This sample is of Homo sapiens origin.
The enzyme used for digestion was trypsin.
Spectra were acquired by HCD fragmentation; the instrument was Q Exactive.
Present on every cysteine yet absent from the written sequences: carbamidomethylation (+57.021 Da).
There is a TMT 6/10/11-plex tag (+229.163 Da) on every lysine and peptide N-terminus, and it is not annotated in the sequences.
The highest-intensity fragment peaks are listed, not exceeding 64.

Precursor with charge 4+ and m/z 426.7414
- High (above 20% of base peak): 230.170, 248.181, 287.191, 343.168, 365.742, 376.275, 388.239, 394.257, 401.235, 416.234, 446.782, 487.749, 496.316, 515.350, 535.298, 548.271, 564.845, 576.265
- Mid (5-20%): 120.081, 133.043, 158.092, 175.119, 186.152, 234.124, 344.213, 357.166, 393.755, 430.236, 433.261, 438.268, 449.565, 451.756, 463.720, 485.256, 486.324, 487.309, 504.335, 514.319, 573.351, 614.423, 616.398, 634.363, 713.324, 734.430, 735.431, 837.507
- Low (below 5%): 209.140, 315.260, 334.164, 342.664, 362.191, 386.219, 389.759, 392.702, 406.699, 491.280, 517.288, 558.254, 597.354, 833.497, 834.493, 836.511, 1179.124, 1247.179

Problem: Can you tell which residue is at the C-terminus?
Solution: Lysine (K).

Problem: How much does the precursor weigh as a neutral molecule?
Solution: Evaluating 4 × (m/z − 1.00728) gives 1702.936 Da.

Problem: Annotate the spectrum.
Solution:
imm(F) 120.081
imm(C(cam)) 133.043
intact tag 230.170
b1 287.191
b4^2 357.166
y1 376.275
a2 388.239
y4^2 389.759
b5^2 406.699
b2 416.234
y5-17^2 438.268
y5^2 446.782
b6^2 463.720
y6^2 496.316
y2-17 515.350
int NFVR 517.288
a3 548.271
b3-18 558.254
y7^2 564.845
b3 576.265
y3-17 614.423
b4 713.324

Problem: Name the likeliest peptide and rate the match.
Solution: GECHVNFVRK, near certain, 99%

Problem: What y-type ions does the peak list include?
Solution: y1, y4, y5, y6 and y7.

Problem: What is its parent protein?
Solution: Beta-mannosidase (MANBA, O00462), residues 174 to 183.

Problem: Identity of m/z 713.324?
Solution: Ion: b4. m/z: 713.324. Corresponds to the first 4 residues (GECH), charge 1+.

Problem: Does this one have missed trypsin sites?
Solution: Missed sites: 1, after R9.